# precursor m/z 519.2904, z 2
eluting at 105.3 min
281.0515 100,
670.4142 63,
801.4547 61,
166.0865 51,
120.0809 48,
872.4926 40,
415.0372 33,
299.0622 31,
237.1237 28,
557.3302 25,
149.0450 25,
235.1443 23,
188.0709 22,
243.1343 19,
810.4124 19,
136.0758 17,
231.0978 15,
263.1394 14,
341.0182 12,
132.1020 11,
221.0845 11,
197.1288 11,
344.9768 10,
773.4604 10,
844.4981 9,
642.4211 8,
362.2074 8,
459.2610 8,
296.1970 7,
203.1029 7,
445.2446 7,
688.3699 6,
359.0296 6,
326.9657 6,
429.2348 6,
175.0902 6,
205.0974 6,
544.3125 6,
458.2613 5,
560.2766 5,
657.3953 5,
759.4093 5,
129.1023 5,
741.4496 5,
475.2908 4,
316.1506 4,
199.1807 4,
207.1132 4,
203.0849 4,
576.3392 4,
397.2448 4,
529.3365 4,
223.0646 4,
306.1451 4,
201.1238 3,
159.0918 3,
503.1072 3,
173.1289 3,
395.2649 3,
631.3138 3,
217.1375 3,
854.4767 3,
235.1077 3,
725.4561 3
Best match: KITDVIMAF - almost certain
Mods: none | Chemical formula: C48H80N10O13S | Monoisotopic mass: 1036.5627 Da | Bond coverage: 5 of 8 | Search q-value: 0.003 | Source protein: Myosin-11 (MYH11, P35749) | Taxon: Homo sapiens | Observed mass: 1036.566 Da
Fragment ions: 120.0809 [Imm-F], 166.0865 [y1], 237.1237 [y2], 316.1506 [TDV internal], 429.2348 [ITDV internal], 458.2613 [b4], 529.3365 [a5], 557.3302 [b5], 642.4211 [a6], 670.4142 [b6], 773.4604 [a7], 801.4547 [b7], 844.4981 [a8], 854.4767 [b8-H2O], 872.4926 [b8]

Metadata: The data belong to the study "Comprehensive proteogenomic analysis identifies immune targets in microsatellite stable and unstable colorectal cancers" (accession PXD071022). Biological source: Homo sapiens. Experimental condition: material: primary tumor tissue (colon); clinical group: colorectal adenocarcinoma; extract: HLA class I peptides (W6/32 immunoprecipitation). The workflow contained no protease digestion step. Measurements were performed with Orbitrap Ascend as the instrument.